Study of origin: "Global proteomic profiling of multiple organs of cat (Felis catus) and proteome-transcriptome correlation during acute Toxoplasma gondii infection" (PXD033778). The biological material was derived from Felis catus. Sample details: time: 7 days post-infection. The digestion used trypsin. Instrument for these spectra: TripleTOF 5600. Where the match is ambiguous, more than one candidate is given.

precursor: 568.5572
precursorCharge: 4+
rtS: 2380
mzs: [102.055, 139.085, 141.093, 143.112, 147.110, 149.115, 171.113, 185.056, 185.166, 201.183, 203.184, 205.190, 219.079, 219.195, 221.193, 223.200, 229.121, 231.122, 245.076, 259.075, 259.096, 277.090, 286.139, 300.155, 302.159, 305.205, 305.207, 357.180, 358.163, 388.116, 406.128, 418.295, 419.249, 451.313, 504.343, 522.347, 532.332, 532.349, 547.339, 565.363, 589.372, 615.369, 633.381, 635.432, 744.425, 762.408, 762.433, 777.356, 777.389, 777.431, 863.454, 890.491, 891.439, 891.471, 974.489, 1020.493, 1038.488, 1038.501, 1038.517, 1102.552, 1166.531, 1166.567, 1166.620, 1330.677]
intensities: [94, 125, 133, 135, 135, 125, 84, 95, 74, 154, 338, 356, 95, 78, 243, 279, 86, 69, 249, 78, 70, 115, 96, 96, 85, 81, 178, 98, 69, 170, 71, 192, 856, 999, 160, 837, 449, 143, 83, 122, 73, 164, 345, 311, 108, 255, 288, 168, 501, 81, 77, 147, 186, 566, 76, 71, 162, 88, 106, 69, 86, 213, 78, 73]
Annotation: 451.313 y1; 419.249 b1; 522.347 y2; 891.471 b5; 532.332 b2; 633.381 b3; 635.432 y3; 762.433 b4; 245.076 int DE; 1166.567 b8; 305.207 whole tag; 615.369 b3-18; 504.343 a2; 744.425 b4-18; 286.139 int GLD; 219.079 int M(+15.99)A; 102.055 Imm-E; 1038.501 b6; 171.113 int GL; 1020.493 b6-18; 1102.552 b8-64
Leading candidate: (+304.21)-NLTEEM(+15.99)AGLDEIIAK(+304.21)
Posterior probability: 90%
Lower-ranked matches: n/a
Modifications: an iTRAQ 8-plex tag on the N-terminus, oxidation on M6 and an iTRAQ 8-plex tag on K15
Chemical formula: C84[13C]14H167N23[15N]2O33S
Mass error: -12.9 ppm
Intensity explained: 51%
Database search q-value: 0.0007
Source protein: Myosin-7 (MYH7, A0ABI7YM36)
Position in protein: 977-991
Taxon: Felis catus
Order not shown by the fragments: A7-G8, L9-I12